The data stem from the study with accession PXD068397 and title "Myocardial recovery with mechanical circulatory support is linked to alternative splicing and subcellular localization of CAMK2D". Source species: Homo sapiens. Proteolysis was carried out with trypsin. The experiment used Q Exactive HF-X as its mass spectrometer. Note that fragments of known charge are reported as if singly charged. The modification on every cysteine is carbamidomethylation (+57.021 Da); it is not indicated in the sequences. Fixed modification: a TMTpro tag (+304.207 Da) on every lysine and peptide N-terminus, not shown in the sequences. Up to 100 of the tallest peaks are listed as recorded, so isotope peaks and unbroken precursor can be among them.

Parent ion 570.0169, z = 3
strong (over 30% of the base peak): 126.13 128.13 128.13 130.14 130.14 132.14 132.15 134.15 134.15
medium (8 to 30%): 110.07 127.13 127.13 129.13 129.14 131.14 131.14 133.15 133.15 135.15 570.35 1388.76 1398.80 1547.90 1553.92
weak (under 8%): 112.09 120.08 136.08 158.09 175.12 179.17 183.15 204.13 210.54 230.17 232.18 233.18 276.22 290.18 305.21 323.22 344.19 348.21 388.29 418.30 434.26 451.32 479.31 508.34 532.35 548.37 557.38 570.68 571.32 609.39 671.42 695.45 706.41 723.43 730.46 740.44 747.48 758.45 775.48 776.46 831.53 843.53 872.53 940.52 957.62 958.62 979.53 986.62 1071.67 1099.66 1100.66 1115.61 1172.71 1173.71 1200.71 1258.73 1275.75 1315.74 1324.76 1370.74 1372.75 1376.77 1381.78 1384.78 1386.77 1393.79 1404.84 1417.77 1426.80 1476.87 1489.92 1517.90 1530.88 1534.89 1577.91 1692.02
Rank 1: LRGGSPLNTGK - 0.99
Molecular formula: C62[13C]14H132N18[15N]4O21; Calculated mass: 1707.0288 Da; Precursor mass error: +0.0 ppm; Matched intensity: 77%; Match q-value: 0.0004; Neutral mass: 1707.029 Da; Residues the ladder does not order: R2-S5
Assigned peaks: 132.15 (reporter), 128.13 (reporter), 132.14 (reporter), 134.15 (reporter), 130.14 (reporter), 128.13 (reporter), 126.13 (reporter), 134.15 (reporter), 130.14 (reporter), 129.13 (reporter), 127.13 (reporter), 133.15 (reporter), 129.14 (reporter), 131.14 (reporter), 135.15 (reporter), 133.15 (reporter), 131.14 (reporter), 127.13 (reporter), 451.32 (y1), 508.34 (y2), 1099.66 (b8), 305.21 (intact tag), 609.39 (y3), 723.43 (y4), 747.48 (a5), 1100.66 (b8 isotope), 758.45 (b5-NH3), 418.30 (b1), 671.42 (b4-NH3), 775.48 (b5), 706.41 (y4-NH3), 1172.71 (a9), 1071.67 (a8), 1200.71 (b9), 557.38 (b2-NH3), 112.09 (immonium R-NH3), 872.53 (b6)